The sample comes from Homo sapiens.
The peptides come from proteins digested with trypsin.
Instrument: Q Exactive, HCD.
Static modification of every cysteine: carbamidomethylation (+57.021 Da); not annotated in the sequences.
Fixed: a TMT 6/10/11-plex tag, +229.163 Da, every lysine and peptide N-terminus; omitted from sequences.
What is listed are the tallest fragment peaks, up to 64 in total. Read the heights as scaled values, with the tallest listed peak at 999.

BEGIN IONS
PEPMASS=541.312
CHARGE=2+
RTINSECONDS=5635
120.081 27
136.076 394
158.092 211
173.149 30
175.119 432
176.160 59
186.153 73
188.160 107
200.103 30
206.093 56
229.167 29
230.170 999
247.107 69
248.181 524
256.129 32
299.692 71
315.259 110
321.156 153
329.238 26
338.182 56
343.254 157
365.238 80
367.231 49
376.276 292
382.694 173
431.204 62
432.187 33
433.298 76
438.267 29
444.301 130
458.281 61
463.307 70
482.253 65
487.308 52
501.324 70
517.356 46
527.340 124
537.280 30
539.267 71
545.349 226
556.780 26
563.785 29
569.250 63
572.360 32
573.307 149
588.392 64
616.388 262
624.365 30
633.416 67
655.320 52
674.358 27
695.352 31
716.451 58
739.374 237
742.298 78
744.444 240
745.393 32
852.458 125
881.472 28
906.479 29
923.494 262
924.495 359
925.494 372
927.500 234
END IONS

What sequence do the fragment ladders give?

The neutral mass calculated from the precursor m/z 541.312 and charge 2+ is 1080.609 Da.

In the y series, reading runs from the C-terminus and begins at water plus a proton (19.018):
y1 175.119: +156.101 = R
y2 338.182: +163.063 = Y
y4 537.280: +199.098 = tentatively A + Q, order unknown
y6 739.374: +202.094 = tentatively A + M, or T + T, order unknown
Subtracting the last y ion from MH+: 342.24 = L/I with the terminal +229.16

b series, read from the N-terminus, beginning at a proton (1.007):
b1 343.254: +342.247 = L/I with the terminal +229.16
b2 444.301: +101.047 = T
b3 545.349: +101.048 = T
b4 616.388: +71.039 = A
b5 744.444: +128.056 = Q
Subtract the last b ion from the whole peptide (MH+, less water): 319.16 = tentatively R + Y, order unknown

The sequence assigned to this spectrum is LTTAQYR, and its computed mass is 1080.613 Da. Telling L from I takes more than these masses.

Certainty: 99%
Peak identities: {"y1": 175.12, "y2": 338.18, "y4": 537.28, "y6": 739.37, "b1": 343.25, "b2": 444.30, "b3": 545.35, "b4": 616.39, "b5": 744.44, "y1-NH3": 158.09, "y2-NH3": 321.16, "b3-H2O": 527.34, "a1": 315.26, "a3": 517.36, "a4": 588.39, "a5": 716.45, "immonium Y": 136.08, "whole tag": 230.17}